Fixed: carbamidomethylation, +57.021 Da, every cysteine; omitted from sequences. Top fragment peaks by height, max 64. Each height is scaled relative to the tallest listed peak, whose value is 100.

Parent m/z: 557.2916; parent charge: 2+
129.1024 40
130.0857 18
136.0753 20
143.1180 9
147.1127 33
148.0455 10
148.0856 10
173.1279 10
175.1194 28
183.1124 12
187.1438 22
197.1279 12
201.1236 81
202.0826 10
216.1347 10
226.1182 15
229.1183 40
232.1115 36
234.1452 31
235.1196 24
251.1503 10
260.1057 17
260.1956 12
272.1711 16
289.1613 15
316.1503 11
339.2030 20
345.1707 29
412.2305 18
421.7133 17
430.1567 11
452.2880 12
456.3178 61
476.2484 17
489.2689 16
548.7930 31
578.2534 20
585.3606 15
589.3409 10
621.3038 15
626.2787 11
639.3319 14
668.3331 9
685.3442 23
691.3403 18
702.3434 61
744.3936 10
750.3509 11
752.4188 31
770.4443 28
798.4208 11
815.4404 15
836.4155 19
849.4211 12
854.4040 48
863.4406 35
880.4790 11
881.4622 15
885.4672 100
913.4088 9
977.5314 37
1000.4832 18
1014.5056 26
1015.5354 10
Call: LDSLCLHQK [98%]
Mods: only the fixed ones; Calculated mass: 1112.5648 Da; Precursor error: +3.4 ppm; Intensity explained: 31%; Bonds covered: 6 of 8; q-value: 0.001; From protein: Uncharacterized protein CXorf38 (CXorf38, Q8TB03); Location: 296-304; Precursor neutral mass: 1112.569 Da; Stretches of unproven order: C5-L6, H7-Q8
Annotated peaks: 129.1024 -> y1-H2O | 130.0857 -> y1-NH3 | 147.1127 -> y1 | 201.1236 -> a2 | 229.1183 -> b2 | 316.1503 -> b3 | 412.2305 -> y3 | 685.3442 -> y5 | 702.3434 -> b6 | 885.4672 -> y7 | 1000.4832 -> y8

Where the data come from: The sample was sourced from Homo sapiens. Sample conditions: strain: HEK293T; material: cells; genotype: 3x-FLAG-viperin overexpression; treatment: anti-FLAG pull-down; extract: anti-FLAG immunoprecipitation. The proteins were cleaved with trypsin. The mass spectrometer used was Orbitrap Fusion, with HCD as the fragmentation method.